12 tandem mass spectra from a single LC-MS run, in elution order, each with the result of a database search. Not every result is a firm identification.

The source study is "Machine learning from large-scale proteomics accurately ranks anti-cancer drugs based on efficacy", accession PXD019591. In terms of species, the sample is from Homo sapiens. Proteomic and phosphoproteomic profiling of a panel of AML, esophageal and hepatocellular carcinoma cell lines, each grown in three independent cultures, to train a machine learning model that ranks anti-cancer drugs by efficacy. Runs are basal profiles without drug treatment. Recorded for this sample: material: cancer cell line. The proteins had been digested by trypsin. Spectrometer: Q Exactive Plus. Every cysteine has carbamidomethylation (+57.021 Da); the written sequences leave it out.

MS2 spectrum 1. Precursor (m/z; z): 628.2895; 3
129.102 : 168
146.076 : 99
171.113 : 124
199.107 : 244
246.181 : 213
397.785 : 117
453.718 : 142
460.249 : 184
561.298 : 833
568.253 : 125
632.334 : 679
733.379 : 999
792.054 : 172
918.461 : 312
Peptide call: TPASKS[+79.9663]PSEGQTATTSPR [60%]; or TPAS[+79.9663]KSPSEGQTATTSPR [15%]; or TPASKSPS[+79.9663]EGQTATTSPR [10%]; or T[+79.9663]PASKSPSEGQTATTSPR [5%]
Protein's organism: Homo sapiens
Annotated peaks (first sequence):
460.249 → y4
561.298 → y5
632.334 → y6
733.379 → y7
918.461 → y9
199.107 → b2
171.113 → a2

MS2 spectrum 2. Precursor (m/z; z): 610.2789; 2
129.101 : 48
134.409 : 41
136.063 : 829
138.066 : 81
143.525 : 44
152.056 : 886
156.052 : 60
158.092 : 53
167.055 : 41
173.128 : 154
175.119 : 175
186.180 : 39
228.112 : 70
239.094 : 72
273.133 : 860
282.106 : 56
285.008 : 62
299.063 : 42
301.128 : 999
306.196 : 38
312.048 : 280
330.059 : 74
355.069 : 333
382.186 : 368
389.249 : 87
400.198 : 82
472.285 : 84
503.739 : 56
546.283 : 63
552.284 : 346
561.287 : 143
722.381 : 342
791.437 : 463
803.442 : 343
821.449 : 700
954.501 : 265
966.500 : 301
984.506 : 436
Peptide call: HYVYST[+79.9663]LTR [55%]; or HYVYS[+79.9663]TLTR [35%]; or HYVYSTLT[+79.9663]R [10%]
Protein's organism: Homo sapiens
Annotated peaks (first sequence):
175.119 → y1
389.249 → y3
301.128 → b2
400.198 → b3
158.092 → y1-NH3
472.285 → y4-H3PO4
722.381 → y6-H3PO4
821.449 → y7-H3PO4
984.506 → y8-H3PO4
382.186 → b3-H2O
273.133 → a2
561.287 → parent-H3PO4^2+

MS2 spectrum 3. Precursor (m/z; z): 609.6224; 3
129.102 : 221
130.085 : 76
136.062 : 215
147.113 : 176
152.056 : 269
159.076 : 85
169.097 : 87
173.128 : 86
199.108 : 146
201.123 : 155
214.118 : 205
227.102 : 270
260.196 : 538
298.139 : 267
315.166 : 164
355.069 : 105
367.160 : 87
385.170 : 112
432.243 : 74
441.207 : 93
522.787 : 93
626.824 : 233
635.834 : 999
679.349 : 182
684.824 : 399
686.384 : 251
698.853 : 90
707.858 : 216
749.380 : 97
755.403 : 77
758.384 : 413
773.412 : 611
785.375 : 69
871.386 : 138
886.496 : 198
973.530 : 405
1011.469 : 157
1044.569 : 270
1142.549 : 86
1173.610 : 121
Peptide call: GGVTGSPEASISGS[+79.9663]KGDLK [95%]
Precursor error: -0.3 ppm | Intensity explained: 83% | Protein's organism: Homo sapiens
Annotated peaks:
147.113 → y1
260.196 → y2
432.243 → y4
871.386 → y8
1142.549 → y11
684.824 → y13^2+
214.118 → b3
315.166 → b4
129.102 → y1-H2O
130.085 → y1-NH3
686.384 → y7-H3PO4
773.412 → y8-H3PO4
886.496 → y9-H3PO4
973.530 → y10-H3PO4
1044.569 → y11-H3PO4
522.787 → y11-H3PO4^2+
1173.610 → y12-H3PO4
635.834 → y13-H3PO4^2+
679.349 → y14-H3PO4^2+
707.858 → y15-H3PO4^2+
758.384 → y16-H3PO4^2+
441.207 → b6-H2O
159.076 → int(TG)
173.128 → int(VT-CO)
199.108 → int(PE-CO)
201.123 → int(VT)
227.102 → int(PE)
298.139 → int(PEA)
385.170 → int(SPEA)

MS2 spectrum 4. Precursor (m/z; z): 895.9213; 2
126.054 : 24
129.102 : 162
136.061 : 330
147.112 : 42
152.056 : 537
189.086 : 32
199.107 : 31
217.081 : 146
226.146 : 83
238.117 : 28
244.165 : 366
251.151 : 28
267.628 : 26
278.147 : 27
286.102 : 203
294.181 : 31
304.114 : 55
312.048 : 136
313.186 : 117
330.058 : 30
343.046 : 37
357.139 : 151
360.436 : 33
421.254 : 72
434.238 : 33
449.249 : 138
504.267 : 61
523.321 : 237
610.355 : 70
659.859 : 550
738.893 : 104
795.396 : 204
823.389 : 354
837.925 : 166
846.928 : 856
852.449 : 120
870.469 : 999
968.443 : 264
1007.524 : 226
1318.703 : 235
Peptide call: SESAPTLHPYSPLS[+79.9663]PK [95%]
Precursor error: -0.4 ppm | Intensity explained: 77% | Protein's organism: Homo sapiens
Annotated peaks:
147.112 → y1
244.165 → y2
968.443 → y8
217.081 → b2
304.114 → b3
823.389 → b8
129.102 → y1-H2O
313.186 → y3-H3PO4
523.321 → y5-H3PO4
610.355 → y6-H3PO4
870.469 → y8-H3PO4
1007.524 → y9-H3PO4
504.267 → y9-H3PO4^2+
1318.703 → y12-H3PO4
659.859 → y12-H3PO4^2+
738.893 → y14-H3PO4^2+
286.102 → b3-H2O
357.139 → b4-H2O
189.086 → a2
795.396 → a8
846.928 → parent-H3PO4^2+
199.107 → int(PT)
251.151 → int(LH)
449.249 → int(PTLH)

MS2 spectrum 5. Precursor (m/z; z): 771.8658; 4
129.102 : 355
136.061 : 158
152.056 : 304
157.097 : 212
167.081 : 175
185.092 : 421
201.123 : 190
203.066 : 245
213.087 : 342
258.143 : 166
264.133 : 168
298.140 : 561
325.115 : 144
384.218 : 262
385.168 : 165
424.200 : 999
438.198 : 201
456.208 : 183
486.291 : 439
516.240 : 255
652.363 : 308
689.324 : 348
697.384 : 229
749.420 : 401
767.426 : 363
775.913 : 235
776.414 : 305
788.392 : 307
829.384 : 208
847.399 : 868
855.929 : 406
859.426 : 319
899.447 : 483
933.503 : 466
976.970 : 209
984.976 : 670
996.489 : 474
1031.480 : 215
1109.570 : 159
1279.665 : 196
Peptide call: DSISAVSSEKVS[+79.9663]PSKSPSLSPSPPS[+79.9663]PLEK [20%]; or DSISAVSSEKVSPSKSPSLS[+79.9663]PSPPS[+79.9663]PLEK [10%]; or DSISAVS[+79.9663]SEKVSPSKSPSLSPSPPS[+79.9663]PLEK [5%]; or DSIS[+79.9663]AVSSEKVSPSKSPSLSPSPPS[+79.9663]PLEK [5%]
Annotated peaks (first sequence):
486.291 → y4
847.399 → y7
424.200 → y7^2+
1031.480 → y9
516.240 → y9^2+
859.426 → y16^2+
203.066 → b2
129.102 → y1-H2O
258.143 → y2-H2O
652.363 → y6-H3PO4
749.420 → y7-H3PO4
829.384 → y7-H2O
933.503 → y9-H3PO4
899.447 → y17-NH3^2+
298.140 → b3-H2O
385.168 → b4-H2O
456.208 → b5-H2O
157.097 → int(PS-CO)
167.081 → int(PS-H2O)
185.092 → int(PS)
201.123 → int(SI)

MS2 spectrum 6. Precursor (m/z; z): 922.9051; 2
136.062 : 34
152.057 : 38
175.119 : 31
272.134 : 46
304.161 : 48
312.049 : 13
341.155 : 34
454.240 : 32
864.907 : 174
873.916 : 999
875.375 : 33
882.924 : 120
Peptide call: RDS[+79.9663]LASLFPSEEEER [85%]; or RDSLAS[+79.9663]LFPSEEEER [5%]
Precursor error: -1.8 ppm | Intensity explained: 76% | Protein's organism: Homo sapiens
Annotated peaks (first sequence):
175.119 → y1
304.161 → y2
875.375 → y7
272.134 → b2
341.155 → b3-H3PO4
454.240 → b4-H3PO4
873.916 → parent-H3PO4^2+

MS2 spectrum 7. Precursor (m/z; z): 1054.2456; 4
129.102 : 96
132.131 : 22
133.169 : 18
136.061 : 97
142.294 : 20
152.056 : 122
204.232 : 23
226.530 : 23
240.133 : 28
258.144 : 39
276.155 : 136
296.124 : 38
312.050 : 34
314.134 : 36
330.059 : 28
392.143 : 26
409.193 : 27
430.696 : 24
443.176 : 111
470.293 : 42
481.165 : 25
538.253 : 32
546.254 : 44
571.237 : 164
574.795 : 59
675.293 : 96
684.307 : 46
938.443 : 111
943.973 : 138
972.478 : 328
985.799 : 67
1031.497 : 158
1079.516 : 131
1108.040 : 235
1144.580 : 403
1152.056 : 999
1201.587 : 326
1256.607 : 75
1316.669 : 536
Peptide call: LS[+79.9663]AEYEKVELPSEEQVSGSQGPSEEKPAPLATEVFDEK [90%]
Precursor error: +0.4 ppm | Intensity explained: 81% | Protein's organism: Homo sapiens
Annotated peaks:
276.155 → y2
538.253 → y4
938.443 → y8
574.795 → y10^2+
1316.669 → y12
943.973 → y17^2+
972.478 → y18^2+
1152.056 → y22^2+
1201.587 → y23^2+
481.165 → b4
129.102 → y1-H2O
258.144 → y2-H2O
1256.607 → y24-H2O^2+
546.254 → b5-H3PO4
675.293 → b6-H3PO4
1031.497 → b9-H3PO4
1144.580 → b10-H3PO4
296.124 → int(PSE-H2O)
314.134 → int(PSE)
392.143 → int(FDE)
443.176 → int(PSEE)
470.293 → int(KVEL)
571.237 → int(PSEEQ)

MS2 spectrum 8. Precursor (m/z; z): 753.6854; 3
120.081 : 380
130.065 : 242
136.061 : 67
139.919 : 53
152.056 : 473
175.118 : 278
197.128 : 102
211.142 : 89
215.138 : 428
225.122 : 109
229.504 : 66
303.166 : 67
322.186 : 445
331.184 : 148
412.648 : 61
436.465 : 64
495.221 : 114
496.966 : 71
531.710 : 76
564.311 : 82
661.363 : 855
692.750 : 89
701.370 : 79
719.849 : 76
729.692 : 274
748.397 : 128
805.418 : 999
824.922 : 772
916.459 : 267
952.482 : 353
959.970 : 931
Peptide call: ELSNS[+79.9663]PLRENSFGSPLEFR [98%]
Precursor error: -1.1 ppm | Intensity explained: 77% | Protein's organism: Homo sapiens
Annotated peaks:
175.118 → y1
322.186 → y2
564.311 → y4
661.363 → y5
331.184 → y5^2+
748.397 → y6
805.418 → y7
952.482 → y8
719.849 → y12^2+
824.922 → y14^2+
916.459 → y16-H3PO4^2+
959.970 → y17-H3PO4^2+
225.122 → b2-H2O
215.138 → a2
211.142 → int(PL)
120.081 → immonium F

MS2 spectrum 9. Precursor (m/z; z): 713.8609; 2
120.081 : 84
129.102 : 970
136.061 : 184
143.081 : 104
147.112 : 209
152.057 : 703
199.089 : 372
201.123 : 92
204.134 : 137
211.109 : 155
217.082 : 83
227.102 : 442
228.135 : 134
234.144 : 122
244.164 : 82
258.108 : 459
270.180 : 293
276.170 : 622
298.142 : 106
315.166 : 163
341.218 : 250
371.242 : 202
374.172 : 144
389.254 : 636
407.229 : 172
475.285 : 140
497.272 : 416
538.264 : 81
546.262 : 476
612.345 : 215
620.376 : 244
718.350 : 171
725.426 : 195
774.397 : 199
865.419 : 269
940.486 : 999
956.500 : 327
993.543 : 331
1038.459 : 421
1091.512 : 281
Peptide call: FKIPS[+79.9663]LGWSPSK [55%]; or FKIPSLGWS[+79.9663]PSK [30%]
Protein's organism: Homo sapiens
Annotated peaks (first sequence):
147.112 → y1
234.144 → y2
1038.459 → y9
276.170 → b2
389.254 → b3
129.102 → y1-H2O
940.486 → y9-H3PO4
371.242 → b3-H2O
725.426 → b7-H3PO4
120.081 → immonium F

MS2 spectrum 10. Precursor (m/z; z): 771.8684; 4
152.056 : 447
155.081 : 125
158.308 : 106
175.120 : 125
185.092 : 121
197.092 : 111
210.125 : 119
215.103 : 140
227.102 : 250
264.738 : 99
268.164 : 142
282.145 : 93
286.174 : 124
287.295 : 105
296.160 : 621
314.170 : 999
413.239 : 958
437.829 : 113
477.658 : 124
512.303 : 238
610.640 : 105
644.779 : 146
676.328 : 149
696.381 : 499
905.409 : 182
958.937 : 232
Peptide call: [+42.0106]-ATVVVEATEPEPSGSIANPAASTS[+79.9663]PSLSHR [30%]; or [+42.0106]-ATVVVEATEPEPSGSIANPAAS[+79.9663]TSPSLSHR [10%]; or [+42.0106]-ATVVVEATEPEPSGS[+79.9663]IANPAASTSPSLSHR [5%]; or [+42.0106]-ATVVVEATEPEPS[+79.9663]GSIANPAASTSPSLSHR [5%]
Annotated peaks (first sequence):
175.120 → y1
696.381 → y6
958.937 → y19^2+
215.103 → b2
314.170 → b3
413.239 → b4
512.303 → b5
197.092 → b2-H2O
296.160 → b3-H2O
286.174 → a3
185.092 → int(PS)
227.102 → int(EP)

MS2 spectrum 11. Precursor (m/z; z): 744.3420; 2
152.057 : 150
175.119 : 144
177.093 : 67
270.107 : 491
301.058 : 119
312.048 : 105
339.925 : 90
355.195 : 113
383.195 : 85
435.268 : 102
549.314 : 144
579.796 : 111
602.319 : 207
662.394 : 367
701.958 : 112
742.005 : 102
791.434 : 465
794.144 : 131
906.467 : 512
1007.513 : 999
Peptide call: ADT[+79.9663]LTDEINFLR [99%]
Precursor error: -0.7 ppm | Intensity explained: 76%
Annotated peaks:
175.119 → y1
435.268 → y3
549.314 → y4
662.394 → y5
791.434 → y6
906.467 → y7
1007.513 → y8
602.319 → y10-H3PO4^2+
270.107 → b3-H3PO4
383.195 → b4-H3PO4

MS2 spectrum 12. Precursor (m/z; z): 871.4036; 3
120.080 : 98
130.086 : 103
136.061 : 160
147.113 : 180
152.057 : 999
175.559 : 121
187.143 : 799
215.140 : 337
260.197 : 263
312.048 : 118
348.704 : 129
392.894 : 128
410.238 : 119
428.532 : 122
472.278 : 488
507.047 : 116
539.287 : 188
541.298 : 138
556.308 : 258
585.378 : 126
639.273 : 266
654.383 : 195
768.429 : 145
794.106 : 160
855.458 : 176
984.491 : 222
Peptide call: TLAGNVIADLSDSSADSENLS[+79.9663]PDIK [90%]
Precursor error: -0.5 ppm | Intensity explained: 61% | Protein's organism: Homo sapiens
Annotated peaks:
147.113 → y1
260.197 → y2
472.278 → y4
639.273 → y5
215.140 → b2
556.308 → b6
855.458 → b9
130.086 → y1-NH3
541.298 → y5-H3PO4
654.383 → y6-H3PO4
768.429 → y7-H3PO4
984.491 → y9-H3PO4
539.287 → b6-NH3
187.143 → a2